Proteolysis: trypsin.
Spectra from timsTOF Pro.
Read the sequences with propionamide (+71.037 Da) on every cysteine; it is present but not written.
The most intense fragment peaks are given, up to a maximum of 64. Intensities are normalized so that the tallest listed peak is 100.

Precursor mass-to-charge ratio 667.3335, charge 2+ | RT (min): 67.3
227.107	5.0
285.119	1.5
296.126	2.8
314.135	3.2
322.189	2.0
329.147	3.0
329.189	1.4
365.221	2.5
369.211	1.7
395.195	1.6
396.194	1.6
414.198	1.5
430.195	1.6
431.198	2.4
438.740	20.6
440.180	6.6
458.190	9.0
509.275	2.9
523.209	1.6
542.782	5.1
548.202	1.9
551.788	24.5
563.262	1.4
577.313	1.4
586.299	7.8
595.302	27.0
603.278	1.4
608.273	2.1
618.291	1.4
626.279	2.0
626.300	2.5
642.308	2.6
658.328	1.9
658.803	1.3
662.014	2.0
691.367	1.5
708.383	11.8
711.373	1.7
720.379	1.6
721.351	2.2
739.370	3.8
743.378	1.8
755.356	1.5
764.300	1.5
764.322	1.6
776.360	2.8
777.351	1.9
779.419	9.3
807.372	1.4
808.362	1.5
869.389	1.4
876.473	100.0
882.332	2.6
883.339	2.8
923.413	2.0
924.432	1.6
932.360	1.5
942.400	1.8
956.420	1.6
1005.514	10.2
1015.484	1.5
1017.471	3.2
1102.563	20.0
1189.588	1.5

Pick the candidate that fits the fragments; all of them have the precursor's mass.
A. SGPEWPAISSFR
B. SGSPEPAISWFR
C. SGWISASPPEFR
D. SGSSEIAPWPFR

Option B.

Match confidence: 99%
Assignments: [(322.19, "y2+"), (595.30, "y4+"), (708.38, "y5+"), (779.42, "y6+"), (876.47, "y7+"), (438.74, "y7++"), (1005.51, "y8+"), (1102.56, "y9+"), (551.79, "y9++"), (1189.59, "y10+"), (329.15, "b4+"), (458.19, "b5+"), (626.28, "b7+"), (739.37, "b8+"), (691.37, "y5-NH3+"), (542.78, "y9-H2O++"), (586.30, "y10-H2O++"), (440.18, "b5-H2O+"), (608.27, "b7-H2O+"), (721.35, "b8-H2O+"), (430.20, "a5+"), (658.33, "precursor-H2O++"), (296.13, "int. SPE-H2O"), (314.14, "int. SPE"), (369.21, "int. PAIS"), (395.20, "int. PEPA")]